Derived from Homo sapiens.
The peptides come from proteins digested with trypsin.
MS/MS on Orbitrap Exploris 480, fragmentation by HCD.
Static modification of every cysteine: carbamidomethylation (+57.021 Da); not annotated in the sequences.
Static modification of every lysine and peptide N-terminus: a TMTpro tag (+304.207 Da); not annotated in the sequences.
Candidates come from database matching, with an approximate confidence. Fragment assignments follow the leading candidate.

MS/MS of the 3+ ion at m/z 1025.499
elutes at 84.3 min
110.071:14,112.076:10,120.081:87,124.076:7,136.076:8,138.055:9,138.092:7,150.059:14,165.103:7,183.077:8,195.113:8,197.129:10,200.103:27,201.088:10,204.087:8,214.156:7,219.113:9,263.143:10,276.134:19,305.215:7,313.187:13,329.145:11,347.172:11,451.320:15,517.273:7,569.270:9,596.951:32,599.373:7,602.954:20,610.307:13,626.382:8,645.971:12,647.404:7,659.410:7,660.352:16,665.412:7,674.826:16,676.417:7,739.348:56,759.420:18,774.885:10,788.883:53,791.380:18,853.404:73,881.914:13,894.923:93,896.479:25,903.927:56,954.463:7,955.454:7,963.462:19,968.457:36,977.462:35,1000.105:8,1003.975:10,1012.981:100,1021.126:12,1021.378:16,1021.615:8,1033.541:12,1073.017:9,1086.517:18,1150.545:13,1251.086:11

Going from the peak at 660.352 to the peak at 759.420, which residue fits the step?
The gap equals 99.068 and corresponds to valine (V), which has a residue mass of 99.068.

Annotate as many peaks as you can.
110.071 -> immonium H, 120.081 -> immonium F, 150.059 -> y1, 183.077 -> int(AE-H2O), 200.103 -> int(QA), 201.088 -> int(AE), 219.113 -> int(FA), 263.143 -> y2, 276.134 -> int(FQ), 305.215 -> intact tag, 313.187 -> int(IAQ), 329.145 -> int(QAE), 347.172 -> int(AFQ), 517.273 -> b6++, 610.307 -> b8++, 660.352 -> b3, 674.826 -> b9++, 739.348 -> b10++, 759.420 -> b4, 788.883 -> b11++, 853.404 -> b12++, 894.923 -> b13-H2O++, 896.479 -> b5, 903.927 -> b13++, 968.457 -> b14-H2O++, 977.462 -> b14++, 1003.975 -> b15-H2O++, 1012.981 -> b15++, 1033.541 -> b6, 1086.517 -> b16++, 1150.545 -> b17++

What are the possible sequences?
PEEVHHGEEEVETFAFQAEIAQLM
Match probability: 99%